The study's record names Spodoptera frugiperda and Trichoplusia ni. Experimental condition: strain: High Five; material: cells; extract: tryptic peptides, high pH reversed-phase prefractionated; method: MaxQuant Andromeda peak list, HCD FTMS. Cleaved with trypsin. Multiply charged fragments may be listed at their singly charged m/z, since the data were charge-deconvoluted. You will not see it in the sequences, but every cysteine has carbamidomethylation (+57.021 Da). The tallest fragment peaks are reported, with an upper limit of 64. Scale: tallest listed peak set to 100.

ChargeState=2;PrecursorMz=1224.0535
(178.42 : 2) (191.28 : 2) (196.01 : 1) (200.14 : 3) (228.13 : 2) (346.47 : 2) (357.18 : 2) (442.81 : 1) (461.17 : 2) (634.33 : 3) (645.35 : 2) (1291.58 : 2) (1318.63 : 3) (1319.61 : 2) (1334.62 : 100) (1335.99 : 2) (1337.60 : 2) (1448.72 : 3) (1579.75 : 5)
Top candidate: NIEFDSYMIPQNEMTPTNFR (low)
Labelled peaks:
(178.42 : 2)[unassigned] (191.28 : 2)[unassigned] (196.01 : 1)[unassigned] (200.14 : 3)[a2] (228.13 : 2)[b2] (346.47 : 2)[unassigned] (357.18 : 2)[b3] (442.81 : 1)[unassigned] (461.17 : 2)[unassigned] (634.33 : 3)[y5] (645.35 : 2)[unassigned] (1291.58 : 2)[unassigned] (1318.63 : 3)[unassigned] (1319.61 : 2)[unassigned] (1334.62 : 100)[y11] (1335.99 : 2)[unassigned] (1337.60 : 2)[unassigned] (1448.72 : 3)[unassigned] (1579.75 : 5)[unassigned]